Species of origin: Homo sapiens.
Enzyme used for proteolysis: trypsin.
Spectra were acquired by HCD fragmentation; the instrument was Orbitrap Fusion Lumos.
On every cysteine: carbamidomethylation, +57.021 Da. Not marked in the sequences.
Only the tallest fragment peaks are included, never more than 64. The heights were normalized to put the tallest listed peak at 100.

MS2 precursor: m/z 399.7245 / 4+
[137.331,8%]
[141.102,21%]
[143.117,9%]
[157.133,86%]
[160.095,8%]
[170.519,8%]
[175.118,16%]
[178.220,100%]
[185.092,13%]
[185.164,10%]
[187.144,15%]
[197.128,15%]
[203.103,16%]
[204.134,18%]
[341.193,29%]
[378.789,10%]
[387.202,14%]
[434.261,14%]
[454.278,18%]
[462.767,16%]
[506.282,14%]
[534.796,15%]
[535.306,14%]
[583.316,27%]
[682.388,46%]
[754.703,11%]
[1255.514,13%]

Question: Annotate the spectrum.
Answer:
157.133	a(2)+
682.388	y(6)+
341.193	y(3)+
583.316	y(5)+
204.134	y(2)+
454.278	y(4)+
462.767	y(7)++
534.796	y(9)++
387.202	int(SGK[GG])

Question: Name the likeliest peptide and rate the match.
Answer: AIETLSGK[GG]VELHGK
Certainty: 99%

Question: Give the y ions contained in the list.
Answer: y2, y3, y4, y5, y6, y7 and y9.

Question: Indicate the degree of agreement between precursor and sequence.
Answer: The error is +0.6 ppm relative to the theoretical m/z of 399.7242.

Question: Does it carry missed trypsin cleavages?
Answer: No missed sites.

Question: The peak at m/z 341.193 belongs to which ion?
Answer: m/z 341.193 represents y(3)+, namely the last 3 residues (HGK), charge 1+.